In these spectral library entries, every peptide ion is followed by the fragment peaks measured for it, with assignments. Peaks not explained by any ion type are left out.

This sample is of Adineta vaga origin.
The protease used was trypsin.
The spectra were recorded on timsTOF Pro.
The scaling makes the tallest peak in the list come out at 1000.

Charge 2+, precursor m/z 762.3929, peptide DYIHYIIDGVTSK
(251.102, 25) a(2)
(279.098, 16) b(2)
(335.191, 37) y(3)
(392.181, 12) b(3)
(414.211, 10) YIH internal
(491.282, 38) y(5)
(501.249, 18) a(4)
(529.242, 77) b(4)
(606.311, 33) y(6)
(623.347, 35) y(11)++
(664.309, 29) a(5)
(692.306, 88) b(5)
(719.393, 62) y(7)
(805.387, 68) b(6)
(814.466, 13) y(8)-H2O
(832.479, 99) y(8)
(918.470, 55) b(7)
(995.539, 112) y(9)
(1033.500, 22) b(8)
(1090.514, 11) b(9)
(1132.601, 277) y(10)
(1189.589, 26) b(10)
(1523.775, 1000) prec
Probability correct: 0.99

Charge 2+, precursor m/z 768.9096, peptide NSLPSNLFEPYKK
(275.209, 25) y(2)
(297.157, 37) b(3)-H2O
(315.167, 75) b(3)
(412.217, 16) b(4)
(535.325, 164) y(4)
(559.291, 16) PSNLF internal
(646.351, 27) y(5)-H2O
(664.363, 19) y(5)
(726.383, 33) b(7)
(759.897, 50) prec-H2O++
(760.390, 86) prec-NH3++
(811.433, 191) y(6)
(924.521, 77) y(7)
(1125.586, 42) y(9)
(1204.640, 34) y(10)-H2O
(1205.616, 16) y(10)-NH3
(1222.650, 1000) y(10)
(1335.737, 133) y(11)
(1536.800, 580) prec
Probability correct: 0.99